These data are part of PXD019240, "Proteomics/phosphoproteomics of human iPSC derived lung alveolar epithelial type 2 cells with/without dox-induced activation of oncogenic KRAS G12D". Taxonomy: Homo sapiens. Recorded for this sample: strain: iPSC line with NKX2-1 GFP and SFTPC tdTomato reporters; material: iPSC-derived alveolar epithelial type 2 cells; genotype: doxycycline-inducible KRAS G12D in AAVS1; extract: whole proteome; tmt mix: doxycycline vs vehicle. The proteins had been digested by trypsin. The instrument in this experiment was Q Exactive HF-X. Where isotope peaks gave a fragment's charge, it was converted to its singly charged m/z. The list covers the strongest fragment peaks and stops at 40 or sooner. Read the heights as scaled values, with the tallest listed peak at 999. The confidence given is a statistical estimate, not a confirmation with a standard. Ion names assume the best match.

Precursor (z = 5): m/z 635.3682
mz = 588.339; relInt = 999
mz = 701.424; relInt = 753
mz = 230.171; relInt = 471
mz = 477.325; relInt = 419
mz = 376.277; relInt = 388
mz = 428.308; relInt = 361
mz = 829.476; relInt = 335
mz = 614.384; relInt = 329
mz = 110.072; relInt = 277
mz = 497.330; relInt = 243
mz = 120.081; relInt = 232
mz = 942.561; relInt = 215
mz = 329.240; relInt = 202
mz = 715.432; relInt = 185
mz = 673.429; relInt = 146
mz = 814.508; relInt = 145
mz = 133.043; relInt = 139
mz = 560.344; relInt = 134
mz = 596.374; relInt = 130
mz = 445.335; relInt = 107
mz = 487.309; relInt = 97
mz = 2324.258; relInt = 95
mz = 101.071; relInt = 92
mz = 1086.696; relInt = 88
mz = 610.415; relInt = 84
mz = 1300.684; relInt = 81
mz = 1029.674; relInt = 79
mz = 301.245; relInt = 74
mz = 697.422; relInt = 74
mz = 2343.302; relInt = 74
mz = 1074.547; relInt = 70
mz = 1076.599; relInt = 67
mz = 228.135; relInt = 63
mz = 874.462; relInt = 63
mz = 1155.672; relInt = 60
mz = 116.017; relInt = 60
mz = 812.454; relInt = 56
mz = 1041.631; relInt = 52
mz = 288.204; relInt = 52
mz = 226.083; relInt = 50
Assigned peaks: 376.277 = y1; 477.325 = y2; 614.384 = y3; 715.432 = y4; 829.476 = y5; 1041.631 = y7; 1155.672 = y8; 329.240 = b1; 428.308 = b2; 588.339 = b3; 701.424 = b4; 814.508 = b5; 942.561 = b6; 596.374 = y3-18; 697.422 = y4-18; 812.454 = y5-17; 301.245 = a1; 560.344 = a3; 673.429 = a4; 228.135 = internal LN; 487.309 = internal K[TMT6plex]E; 101.071 = immonium Q; 110.072 = immonium H; 120.081 = immonium F; 133.043 = immonium C(cam); 230.171 = intact tag
Best match: [TMT6plex]-VVC[Carbamidomethyl]LIQNGSFK[TMT6plex]EALNVINTHTK[TMT6plex], very strong
Formula: C133[13C]12H241N34[15N]3O39S | Calculated mass: 3171.8047 Da | Error: -0.0 ppm | Intensity explained: 84% | Bonds covered: 13 of 21 | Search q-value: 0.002 | Observed mass: 3171.805 Da